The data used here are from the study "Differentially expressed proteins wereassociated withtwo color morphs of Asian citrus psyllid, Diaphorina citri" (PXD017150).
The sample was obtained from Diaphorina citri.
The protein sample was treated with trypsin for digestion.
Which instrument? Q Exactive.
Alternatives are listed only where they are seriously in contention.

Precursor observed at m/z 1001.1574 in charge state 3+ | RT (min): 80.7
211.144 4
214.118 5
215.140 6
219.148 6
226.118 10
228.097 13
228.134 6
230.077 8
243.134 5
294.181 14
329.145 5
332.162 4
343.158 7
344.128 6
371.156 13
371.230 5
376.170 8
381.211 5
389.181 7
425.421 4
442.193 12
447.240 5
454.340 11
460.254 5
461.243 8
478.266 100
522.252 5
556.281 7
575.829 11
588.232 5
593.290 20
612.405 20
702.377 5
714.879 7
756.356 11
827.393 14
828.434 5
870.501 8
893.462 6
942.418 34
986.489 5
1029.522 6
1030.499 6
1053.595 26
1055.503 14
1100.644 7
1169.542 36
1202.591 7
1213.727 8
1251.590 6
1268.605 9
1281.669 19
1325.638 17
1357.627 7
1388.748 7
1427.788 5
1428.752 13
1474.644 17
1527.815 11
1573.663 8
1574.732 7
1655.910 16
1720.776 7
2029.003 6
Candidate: KVIISAPSADAPMFVC[Methylthio]GVNLDAYDPSFK 0.99
Modifications: methylthio (MMTS) blocking on C16
Molecular formula: C135H209N31O40S3
Calculated mass: 3000.4435 Da
Explained intensity: 70%
Backbone bonds with an ion: 18 of 27
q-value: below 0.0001
Source protein: Glyceraldehyde-3-phosphate dehydrogenase (LOC103516640, A0A1S4EKC4)
Organism: Diaphorina citri
Residues whose order the peaks leave open: K1-I4, S5-A6, P7-A11, F27-K28
Annotation:
b2-NH3	211.144
int VN	214.118
int NL	228.134
y2	294.181
int PSF	332.162
int NLD	343.158
int PSAD	371.156
int PMF	376.170
y3	381.211
int PSADA	442.193
b4	454.340
y4-H2O	460.254
y4-NH3	461.243
y4	478.266
b12++	575.829
y5	593.290
b6	612.405
b14++	714.879
y6	756.356
y7	827.393
y8	942.418
b11	1053.595
y9	1055.503
y10	1169.542
y11-NH3	1251.590
y11	1268.605
b13	1281.669
y12	1325.638
b14	1428.752
y13	1474.644
b15	1527.815
y15	1720.776